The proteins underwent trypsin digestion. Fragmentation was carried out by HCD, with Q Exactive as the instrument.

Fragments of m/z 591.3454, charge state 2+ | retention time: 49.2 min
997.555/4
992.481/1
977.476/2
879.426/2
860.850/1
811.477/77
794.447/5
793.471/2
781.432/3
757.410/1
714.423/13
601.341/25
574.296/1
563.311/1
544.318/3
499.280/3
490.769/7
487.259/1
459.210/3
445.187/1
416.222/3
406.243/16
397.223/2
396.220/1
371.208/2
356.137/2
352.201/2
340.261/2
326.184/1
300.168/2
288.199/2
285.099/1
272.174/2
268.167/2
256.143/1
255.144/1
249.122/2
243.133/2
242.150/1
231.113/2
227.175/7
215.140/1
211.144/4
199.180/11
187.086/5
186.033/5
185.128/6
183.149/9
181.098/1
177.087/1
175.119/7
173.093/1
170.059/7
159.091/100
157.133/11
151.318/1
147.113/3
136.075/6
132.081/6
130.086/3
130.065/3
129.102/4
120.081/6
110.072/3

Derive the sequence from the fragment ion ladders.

The neutral mass calculated from the precursor m/z 591.3454 and charge 2+ is 1180.676 Da.

Beginning at water plus a proton (19.018), read the y ions from the C-terminus:
y1 175.119: +156.101 = R
y2 288.199: +113.080 = L/I
y4 544.318: +256.119 = a gap consistent with Q + Q
y5 601.341: +57.023 = G
y6 714.423: +113.082 = L/I
y7 811.477: +97.054 = P
y8 997.555: +186.078 = W
Subtracting the last y ion from MH+: 184.13 = a gap that fits A + L/I (order open)

Here is the b series, read from the N-terminus and starting from a proton (1.007):
b2 185.128: +184.121 = a gap that fits A + L/I (order open)
b3 371.208: +186.080 = W

Sequence with mass gaps: [184.121 Da]WPLG[256.119 Da]LR. L is written for L/I.

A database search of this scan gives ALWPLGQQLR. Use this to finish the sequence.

Gap 184.121 -> AL (184.121)
Gap 256.119 -> QQ (256.117)
The whole peptide comes to 1180.672 Da, against 1180.676 measured.

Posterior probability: 0.99
What each peak is:
y1 +R: 175.119
y2 +L: 288.199
y4 +QQ: 544.318
y5 +G: 601.341
y6 +L: 714.423
y7 +P: 811.477
y7++: 406.243
y8 +W: 997.555
y8++: 499.280
b2 +AL: 185.128
b3 +W: 371.208
y7-NH3: 794.447
y8-NH3++: 490.769
a2: 157.133
internal PL-CO: 183.149
internal PL: 211.144
internal QL: 242.150
internal PLG: 268.167
internal LW-CO: 272.174
internal LW: 300.168
internal LWP: 397.223
Imm-W: 159.091